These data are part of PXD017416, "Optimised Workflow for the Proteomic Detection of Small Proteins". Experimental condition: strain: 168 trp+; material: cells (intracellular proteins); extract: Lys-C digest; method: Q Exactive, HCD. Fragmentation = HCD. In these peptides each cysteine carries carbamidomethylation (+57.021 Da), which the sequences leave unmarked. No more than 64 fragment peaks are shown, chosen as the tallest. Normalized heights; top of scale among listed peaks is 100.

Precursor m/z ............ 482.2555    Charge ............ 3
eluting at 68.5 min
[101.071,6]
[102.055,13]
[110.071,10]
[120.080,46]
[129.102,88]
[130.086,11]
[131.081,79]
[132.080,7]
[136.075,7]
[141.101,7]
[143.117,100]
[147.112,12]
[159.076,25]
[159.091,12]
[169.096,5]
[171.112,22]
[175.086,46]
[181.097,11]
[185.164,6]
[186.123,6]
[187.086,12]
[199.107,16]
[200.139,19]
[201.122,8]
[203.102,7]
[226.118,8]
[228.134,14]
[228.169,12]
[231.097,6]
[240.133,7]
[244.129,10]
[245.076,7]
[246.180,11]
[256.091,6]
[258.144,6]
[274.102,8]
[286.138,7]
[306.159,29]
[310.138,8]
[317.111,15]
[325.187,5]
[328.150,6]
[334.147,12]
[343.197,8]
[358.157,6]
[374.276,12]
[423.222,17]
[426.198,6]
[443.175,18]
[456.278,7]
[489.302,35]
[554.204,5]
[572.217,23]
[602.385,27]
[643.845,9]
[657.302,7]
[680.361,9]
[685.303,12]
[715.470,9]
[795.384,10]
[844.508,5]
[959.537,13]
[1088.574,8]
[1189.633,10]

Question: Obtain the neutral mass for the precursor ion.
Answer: 1443.745 Da = 3 × (m/z − 1.00728).

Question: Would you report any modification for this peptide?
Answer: No, none to report.

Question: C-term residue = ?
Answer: Lysine, symbol K.

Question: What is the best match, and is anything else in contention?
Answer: {"SAPTEDELIDKVK": "99%"}

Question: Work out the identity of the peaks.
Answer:
y1	147.112
y2	246.180
y3	374.276
y4	489.302
y5	602.385
y6	715.470
y7	844.508
y8	959.537
y9	1088.574
y10	1189.633
y11 2+	643.845
b2	159.076
y1-H2O	129.102
y1-NH3	130.086
y2-H2O	228.169
a2	131.081
a3	228.134
int(PTE-H2O)	310.138
int(PTE)	328.150
int(DKV)	343.197
int(DEL)	358.157
int(PTED)	443.175
int(IDKV)	456.278
int(PTEDE)	572.217
int(PTEDEL)	685.303
Imm-E	102.055